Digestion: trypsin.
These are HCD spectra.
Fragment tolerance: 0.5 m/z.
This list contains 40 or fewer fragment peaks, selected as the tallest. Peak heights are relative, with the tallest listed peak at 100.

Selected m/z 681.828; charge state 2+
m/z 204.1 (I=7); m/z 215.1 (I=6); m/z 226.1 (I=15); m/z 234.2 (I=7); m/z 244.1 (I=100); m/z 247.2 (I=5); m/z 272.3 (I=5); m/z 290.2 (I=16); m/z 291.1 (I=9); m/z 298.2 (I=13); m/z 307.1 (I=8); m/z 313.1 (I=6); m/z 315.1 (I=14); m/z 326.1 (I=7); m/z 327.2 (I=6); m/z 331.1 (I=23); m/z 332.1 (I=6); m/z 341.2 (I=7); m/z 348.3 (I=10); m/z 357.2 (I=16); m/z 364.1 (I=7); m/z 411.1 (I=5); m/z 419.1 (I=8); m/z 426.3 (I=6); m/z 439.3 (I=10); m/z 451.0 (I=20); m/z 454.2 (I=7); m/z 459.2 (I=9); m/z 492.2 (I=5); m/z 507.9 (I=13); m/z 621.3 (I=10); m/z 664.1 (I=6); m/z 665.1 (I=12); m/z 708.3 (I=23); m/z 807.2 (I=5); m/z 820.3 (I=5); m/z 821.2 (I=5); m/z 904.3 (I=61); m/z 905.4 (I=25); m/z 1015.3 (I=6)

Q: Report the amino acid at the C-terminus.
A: The residue is lysine (K).

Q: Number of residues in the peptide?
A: Length: 13 residues.

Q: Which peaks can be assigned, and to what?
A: 307.1 is y2, 364.1 is y3, 621.3 is y6, 708.3 is y7, 904.3 is y9, 331.1 is b3, 459.2 is b4, 290.2 is y2-NH3, 507.9 is y10-H2O++, 313.1 is b3-H2O, 905.4 is y9 iso1

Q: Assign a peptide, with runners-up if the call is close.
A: SGWQPVSGISGC(cam)K - 0.99

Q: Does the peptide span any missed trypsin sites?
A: No site was missed.

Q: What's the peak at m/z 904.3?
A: It is y9 at m/z 904.3: the last 9 residues (PVSGISGCK), charge 1+.

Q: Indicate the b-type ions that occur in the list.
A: b3 and b4.